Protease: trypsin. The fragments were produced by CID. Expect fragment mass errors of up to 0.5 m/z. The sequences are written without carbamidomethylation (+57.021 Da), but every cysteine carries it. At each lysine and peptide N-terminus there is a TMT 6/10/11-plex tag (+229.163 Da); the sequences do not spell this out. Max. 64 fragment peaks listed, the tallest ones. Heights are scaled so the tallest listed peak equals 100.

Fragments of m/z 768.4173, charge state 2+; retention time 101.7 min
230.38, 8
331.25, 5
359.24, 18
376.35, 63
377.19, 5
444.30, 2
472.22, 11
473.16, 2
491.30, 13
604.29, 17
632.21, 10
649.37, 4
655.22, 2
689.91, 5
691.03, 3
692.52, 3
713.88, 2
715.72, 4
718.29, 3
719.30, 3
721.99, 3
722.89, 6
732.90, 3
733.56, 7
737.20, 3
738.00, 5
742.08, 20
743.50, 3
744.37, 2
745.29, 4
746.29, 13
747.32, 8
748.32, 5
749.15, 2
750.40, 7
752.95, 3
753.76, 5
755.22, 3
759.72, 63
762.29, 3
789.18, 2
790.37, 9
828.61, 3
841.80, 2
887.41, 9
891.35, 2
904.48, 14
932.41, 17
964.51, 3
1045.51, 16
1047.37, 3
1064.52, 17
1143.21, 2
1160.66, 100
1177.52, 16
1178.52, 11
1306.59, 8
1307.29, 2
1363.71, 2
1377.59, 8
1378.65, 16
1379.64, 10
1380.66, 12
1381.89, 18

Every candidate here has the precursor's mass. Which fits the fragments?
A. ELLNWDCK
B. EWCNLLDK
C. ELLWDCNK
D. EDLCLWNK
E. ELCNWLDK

E, namely ELCNWLDK. Ion matches (b and y): 6 for A, 8 for B, 6 for C, 6 for D and 14 for E.

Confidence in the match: firm, 99%
Labelled peaks:
  331.25 a1+
  359.24 b1+
  376.35 y1+
  377.19 y1+ 13C
  444.30 a2+
  472.22 b2+
  473.16 b2+ 13C
  491.30 y2+
  604.29 y3+ or a3+
  632.21 b3+
  718.29 a4+
  746.29 b4+
  747.32 b4+ 13C
  759.72 precursor-H2O++
  790.37 y4+
  887.41 y5-NH3+
  904.48 y5+
  932.41 b5+
  1045.51 b6+
  1064.52 y6+
  1160.66 b7+
  1177.52 y7+
  1178.52 y7+ 13C